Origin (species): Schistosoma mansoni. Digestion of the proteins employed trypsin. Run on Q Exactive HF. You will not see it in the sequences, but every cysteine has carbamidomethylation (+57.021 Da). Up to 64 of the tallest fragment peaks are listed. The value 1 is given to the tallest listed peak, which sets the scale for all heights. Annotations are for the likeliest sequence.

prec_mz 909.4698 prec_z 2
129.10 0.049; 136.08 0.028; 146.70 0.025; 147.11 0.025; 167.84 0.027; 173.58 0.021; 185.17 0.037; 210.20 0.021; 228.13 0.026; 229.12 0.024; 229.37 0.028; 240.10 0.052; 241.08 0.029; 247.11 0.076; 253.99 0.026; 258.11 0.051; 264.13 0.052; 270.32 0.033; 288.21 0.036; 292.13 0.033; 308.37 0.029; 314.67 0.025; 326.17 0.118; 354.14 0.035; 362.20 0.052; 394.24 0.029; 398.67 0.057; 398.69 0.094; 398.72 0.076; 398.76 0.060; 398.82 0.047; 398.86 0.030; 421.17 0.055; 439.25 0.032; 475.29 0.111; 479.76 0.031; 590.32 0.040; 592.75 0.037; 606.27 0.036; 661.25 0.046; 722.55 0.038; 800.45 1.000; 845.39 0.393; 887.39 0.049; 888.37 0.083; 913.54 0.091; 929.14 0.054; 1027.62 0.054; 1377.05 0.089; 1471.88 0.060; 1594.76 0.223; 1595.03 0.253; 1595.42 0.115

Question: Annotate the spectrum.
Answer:
- y(1)-H2O+, 129.10
- immonium Y, 136.08
- y(1)+, 147.11
- a(2)+, 264.13
- b(2)+, 292.13
- internal PLD, 326.17
- y(3)+, 362.20
- b(3)+, 421.17
- internal IPLD, 439.25
- y(4)+, 475.29
- y(5)+, 590.32
- b(5)-NH3+, 661.25
- y(7)+, 800.45
- b(7)-H2O+, 887.39
- b(7)-NH3+, 888.37
- y(8)+, 913.54

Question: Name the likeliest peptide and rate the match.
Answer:
* QYEQENIIPLDLSQK (prob. 0.99)

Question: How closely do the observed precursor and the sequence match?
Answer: The calculated m/z is 909.4676, so the error is +2.4 ppm.

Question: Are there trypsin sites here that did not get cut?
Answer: None.

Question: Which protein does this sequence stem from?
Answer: Desmoplakin SH3 domain-containing protein (A0A5K4F4W9), residues 521 to 535 (not unique: other genes encoding it, 1).